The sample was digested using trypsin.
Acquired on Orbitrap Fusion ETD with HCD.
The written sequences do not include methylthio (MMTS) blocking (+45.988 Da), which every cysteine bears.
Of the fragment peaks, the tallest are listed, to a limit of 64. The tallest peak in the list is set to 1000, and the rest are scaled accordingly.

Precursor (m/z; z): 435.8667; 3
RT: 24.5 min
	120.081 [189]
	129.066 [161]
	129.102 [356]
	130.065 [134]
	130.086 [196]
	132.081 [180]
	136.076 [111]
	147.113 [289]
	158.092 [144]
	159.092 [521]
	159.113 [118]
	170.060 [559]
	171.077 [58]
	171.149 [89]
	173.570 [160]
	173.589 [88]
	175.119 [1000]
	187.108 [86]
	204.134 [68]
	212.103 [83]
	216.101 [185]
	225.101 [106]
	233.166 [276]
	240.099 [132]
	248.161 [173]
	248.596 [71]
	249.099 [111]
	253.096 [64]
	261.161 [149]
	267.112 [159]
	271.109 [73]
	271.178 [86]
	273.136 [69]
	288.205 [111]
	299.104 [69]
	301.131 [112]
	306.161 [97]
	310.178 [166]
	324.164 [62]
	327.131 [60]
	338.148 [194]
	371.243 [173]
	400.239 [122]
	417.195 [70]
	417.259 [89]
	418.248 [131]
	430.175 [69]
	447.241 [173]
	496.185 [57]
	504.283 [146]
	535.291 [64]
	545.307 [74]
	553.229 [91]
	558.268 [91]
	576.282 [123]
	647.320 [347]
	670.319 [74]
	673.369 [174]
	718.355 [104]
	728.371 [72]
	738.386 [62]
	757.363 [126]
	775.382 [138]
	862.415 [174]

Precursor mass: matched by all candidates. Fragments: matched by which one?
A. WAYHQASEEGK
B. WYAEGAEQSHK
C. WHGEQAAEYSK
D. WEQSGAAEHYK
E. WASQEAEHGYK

Answer: D (WEQSGAAEHYK). Ion matches (b and y): 2 for A, 1 for B, 1 for C, 9 for D and 3 for E.

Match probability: 99%
Fragment matches:
- y1-H2O, 129.102
- y1-NH3, 130.086
- imm. Y, 136.076
- y1, 147.113
- imm. W, 159.092
- int. SGA, 216.101
- y2, 310.178
- y5^2, 324.164
- int. AEH, 338.148
- int. EHY, 430.175
- y3, 447.241
- y4-H2O, 558.268
- y4, 576.282
- y5, 647.320
- y6, 718.355
- y7-H2O, 757.363
- y7, 775.382
- y8, 862.415